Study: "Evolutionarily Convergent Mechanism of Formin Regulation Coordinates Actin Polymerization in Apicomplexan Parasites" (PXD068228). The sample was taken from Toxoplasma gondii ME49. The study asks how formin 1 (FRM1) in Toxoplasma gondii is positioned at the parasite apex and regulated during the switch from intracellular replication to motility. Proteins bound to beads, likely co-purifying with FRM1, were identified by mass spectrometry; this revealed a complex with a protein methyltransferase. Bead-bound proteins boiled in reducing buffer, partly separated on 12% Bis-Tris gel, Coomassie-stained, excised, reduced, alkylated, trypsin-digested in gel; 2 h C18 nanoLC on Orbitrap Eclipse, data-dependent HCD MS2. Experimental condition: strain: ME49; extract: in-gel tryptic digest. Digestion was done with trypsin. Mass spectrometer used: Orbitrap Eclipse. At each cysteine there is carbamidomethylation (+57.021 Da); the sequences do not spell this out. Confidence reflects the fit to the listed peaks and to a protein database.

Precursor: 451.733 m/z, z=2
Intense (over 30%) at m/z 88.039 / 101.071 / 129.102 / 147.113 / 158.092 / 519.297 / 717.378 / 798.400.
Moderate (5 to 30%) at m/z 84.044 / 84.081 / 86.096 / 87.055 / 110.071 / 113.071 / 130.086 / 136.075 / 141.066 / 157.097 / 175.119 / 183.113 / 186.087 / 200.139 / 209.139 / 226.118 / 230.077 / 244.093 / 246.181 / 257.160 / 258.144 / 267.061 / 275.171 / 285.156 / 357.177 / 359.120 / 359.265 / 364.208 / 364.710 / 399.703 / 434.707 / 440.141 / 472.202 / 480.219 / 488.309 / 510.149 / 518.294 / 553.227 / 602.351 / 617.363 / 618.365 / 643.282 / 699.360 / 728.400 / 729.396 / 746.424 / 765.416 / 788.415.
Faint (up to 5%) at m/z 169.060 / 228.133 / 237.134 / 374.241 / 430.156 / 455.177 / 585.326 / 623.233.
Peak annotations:
m/z 84.044: immonium E-H2O
m/z 84.081: immonium K-NH3
m/z 86.096: immonium L/I
m/z 87.055: a1
m/z 88.039: immonium D
m/z 129.102: y1-H2O
m/z 130.086: y1-NH3
m/z 147.113: y1
m/z 158.092: a2
m/z 169.060: b2-NH3
m/z 186.087: b2
m/z 246.181: y2
m/z 357.177: internal-NEL
m/z 359.120: internal-DNE
m/z 359.265: y3
m/z 430.156: internal-ADNE
m/z 472.202: internal-DNEL
m/z 488.309: y4
m/z 585.326: y5-NH3
m/z 602.351: y5
m/z 699.360: y6-H2O
m/z 717.378: y6
m/z 788.415: y7
ID: NADNELVK [0.99]
Modified residues: none
Share of listed intensity explained: 52%
Protein's organism: Toxoplasma gondii
Order not shown by the fragments: none
Another precursor seems to contribute: GVQVGSVQK [z=2] - b2 157.097, y2 275.171, b3 285.156, y3 374.241, y5 518.294, y6 617.363